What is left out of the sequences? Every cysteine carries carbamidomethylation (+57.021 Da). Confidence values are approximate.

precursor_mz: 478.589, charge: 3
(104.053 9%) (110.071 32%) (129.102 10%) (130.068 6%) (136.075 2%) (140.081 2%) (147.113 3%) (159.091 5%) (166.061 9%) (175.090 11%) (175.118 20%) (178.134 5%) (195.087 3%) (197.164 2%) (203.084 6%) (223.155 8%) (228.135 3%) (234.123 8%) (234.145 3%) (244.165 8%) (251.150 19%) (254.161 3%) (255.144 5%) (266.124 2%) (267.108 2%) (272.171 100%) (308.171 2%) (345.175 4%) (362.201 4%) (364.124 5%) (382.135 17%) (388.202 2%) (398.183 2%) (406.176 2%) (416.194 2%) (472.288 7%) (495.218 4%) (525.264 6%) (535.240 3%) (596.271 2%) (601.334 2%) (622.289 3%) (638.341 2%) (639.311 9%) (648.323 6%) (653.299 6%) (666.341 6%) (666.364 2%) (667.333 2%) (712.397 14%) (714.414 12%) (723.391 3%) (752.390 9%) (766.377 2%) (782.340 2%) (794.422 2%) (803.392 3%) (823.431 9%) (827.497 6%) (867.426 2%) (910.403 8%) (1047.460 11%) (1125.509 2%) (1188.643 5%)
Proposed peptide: SSAPPSLAGPAVSHR, probability 0.90
Modified residues: none
Chemical formula: C61H100N20O20
Matched intensity: 14%
Bond coverage: 5 of 14
Measured neutral mass: 1432.745 Da
Order not fixed by the main ion series: S1-A3, P4-L7, P10-H14
Assignments:
immonium H: 110.07
y1: 175.12
y12: 1188.64
y7^2+: 362.20
y7: 723.39
y8: 794.42
y6: 666.36
Probably co-isolated: LHGAWTLHEDPR (3+), giving b2 251.15, y2 272.17, b3 308.17, y5 653.30, y6 766.38, y7 867.43

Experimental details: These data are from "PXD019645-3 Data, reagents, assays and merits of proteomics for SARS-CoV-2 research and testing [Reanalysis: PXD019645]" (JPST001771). Experimental condition: material: cells. The proteins had been digested by trypsin. Mass spectrometer used: Orbitrap Fusion Lumos.